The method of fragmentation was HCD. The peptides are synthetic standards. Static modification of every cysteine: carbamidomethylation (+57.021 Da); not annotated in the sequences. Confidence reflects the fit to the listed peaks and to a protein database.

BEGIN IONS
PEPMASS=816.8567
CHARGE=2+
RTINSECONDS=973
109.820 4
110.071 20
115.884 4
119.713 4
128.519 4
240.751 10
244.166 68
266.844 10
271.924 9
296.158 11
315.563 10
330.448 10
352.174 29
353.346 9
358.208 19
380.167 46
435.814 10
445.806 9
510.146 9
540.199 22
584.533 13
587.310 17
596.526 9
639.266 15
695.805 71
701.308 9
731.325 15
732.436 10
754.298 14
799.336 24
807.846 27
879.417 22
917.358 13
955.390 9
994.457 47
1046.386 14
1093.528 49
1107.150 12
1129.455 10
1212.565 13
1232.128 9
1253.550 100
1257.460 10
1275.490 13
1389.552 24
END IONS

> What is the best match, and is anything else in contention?
GNAHCVDYETQNPK
ID confidence: 99%

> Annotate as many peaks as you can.
1253.55 y10 | 695.81 y11(2+) | 244.17 y2 | 1093.53 y9 | 994.46 y8 | 380.17 b4 | 352.17 a4 | 807.85 precursor-H2O(2+) | 1389.55 b12 | 879.42 y7 | 540.20 b5 | 110.07 immonium H | 358.21 y3 | 587.31 y5 | 731.33 y12(2+) | 639.27 b6 | 1046.39 b9 | 754.30 b7 | 1275.49 b11 | 917.36 b8

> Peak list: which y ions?
y2, y3, y5, y7, y8, y9, y10, y11 and y12.